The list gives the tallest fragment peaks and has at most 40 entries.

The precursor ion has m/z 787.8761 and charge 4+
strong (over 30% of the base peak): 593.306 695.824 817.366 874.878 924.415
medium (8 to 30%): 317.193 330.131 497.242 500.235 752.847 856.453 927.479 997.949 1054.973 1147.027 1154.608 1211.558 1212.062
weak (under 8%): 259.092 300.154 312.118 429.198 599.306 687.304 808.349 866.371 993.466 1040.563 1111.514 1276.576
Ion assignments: y3 317.193; y5 593.306; y8 993.466; y8^2 497.242; y12^2 695.824; y13^2 752.847; y14^2 817.366; y15^2 874.878; y16^2 924.415; y17^2 997.949; y18^2 1054.973; y19^2 1111.514; y20^2 1147.027; y21^2 1211.558; b3 300.154; b4 429.198; b5 500.235; b6 599.306; b8 856.453; b9 927.479; b10 1040.563; b11 1154.608; y11-NH3 1276.576; y12-NH3^2 687.304; y14-H2O^2 808.349; y15-NH3^2 866.371; int. EE 259.092; int. EEA-H2O 312.118; int. EEA 330.131; y21^2 iso1 1212.062
Likeliest peptide: AVEEAVKEALNFVDENPNADREDFEAAR [high]
Calculated mass: 3147.4745 Da
Precursor mass error: +0.3 ppm
Share of listed intensity explained: 100%
Bonds covered: 17 of 27
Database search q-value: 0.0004
Species: Leishmania mexicana

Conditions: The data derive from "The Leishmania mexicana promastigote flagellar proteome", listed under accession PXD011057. Sample from Leishmania mexicana MHOM/GT/2001/U1103. The study defines the protein composition of the Leishmania mexicana promastigote flagellum. Promastigotes were deflagellated by calcium shock and mechanical shearing; isolated flagella and deflagellated cell bodies were each split into detergent-soluble and detergent-insoluble fractions, and the four fractions were compared by label-free spectral index quantitation (SINQ) to find proteins enriched in each. Digestion protease: trypsin. Spectrometer: Q Exactive.